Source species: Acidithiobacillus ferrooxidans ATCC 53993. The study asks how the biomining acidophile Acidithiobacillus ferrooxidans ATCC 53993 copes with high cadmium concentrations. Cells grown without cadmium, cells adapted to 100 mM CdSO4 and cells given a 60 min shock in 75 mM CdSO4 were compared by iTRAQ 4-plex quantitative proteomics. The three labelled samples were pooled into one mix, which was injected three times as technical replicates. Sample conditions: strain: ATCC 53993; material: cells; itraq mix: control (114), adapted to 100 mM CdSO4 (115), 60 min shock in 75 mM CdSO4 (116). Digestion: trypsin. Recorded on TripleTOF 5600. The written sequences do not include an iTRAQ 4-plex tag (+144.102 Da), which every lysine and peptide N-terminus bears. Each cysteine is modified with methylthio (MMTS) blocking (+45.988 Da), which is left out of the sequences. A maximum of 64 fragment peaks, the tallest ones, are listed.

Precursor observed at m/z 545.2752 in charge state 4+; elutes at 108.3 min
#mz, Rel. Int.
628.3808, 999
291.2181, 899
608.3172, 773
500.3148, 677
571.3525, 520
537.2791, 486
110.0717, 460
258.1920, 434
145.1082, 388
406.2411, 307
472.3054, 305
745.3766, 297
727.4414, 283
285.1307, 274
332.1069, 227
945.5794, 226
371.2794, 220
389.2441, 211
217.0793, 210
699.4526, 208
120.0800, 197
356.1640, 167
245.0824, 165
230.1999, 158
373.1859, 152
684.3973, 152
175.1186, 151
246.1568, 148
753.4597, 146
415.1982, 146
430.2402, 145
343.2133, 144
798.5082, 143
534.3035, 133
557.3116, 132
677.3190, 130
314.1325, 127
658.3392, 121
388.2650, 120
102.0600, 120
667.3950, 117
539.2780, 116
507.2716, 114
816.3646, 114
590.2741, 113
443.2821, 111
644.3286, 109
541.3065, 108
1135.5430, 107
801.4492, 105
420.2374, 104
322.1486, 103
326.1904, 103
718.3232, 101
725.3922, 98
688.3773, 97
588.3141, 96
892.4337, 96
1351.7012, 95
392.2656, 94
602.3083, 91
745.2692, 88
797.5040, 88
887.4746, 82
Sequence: LLEAGVVSEDEFHAMDK (confidence 99%)
Mods: only the fixed ones
Elemental formula: C90[13C]6H152N22[15N]2O31S
Monoisotopic mass: 2177.0918 Da
Share of listed intensity explained: 60%
Cleavages seen: 12 of 16
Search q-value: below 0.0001
Taxon: Acidithiobacillus ferrooxidans
Residues the ladder does not order: V7-E11
Annotated peaks: 110.0717: immonium H, 120.0800: immonium F, 145.1082: cleaved tag, 217.0793: internal SE, 230.1999: a1, 258.1920: b1, 285.1307: internal FH, 291.2181: y1, 332.1069: internal SED, 371.2794: b2, 373.1859: y5++, 406.2411: y2, 500.3148: b3, 537.2791: y3, 571.3525: b4, 608.3172: y4, 628.3808: b5, 699.4526: a6, 727.4414: b6, 745.3766: y5, 892.4337: y6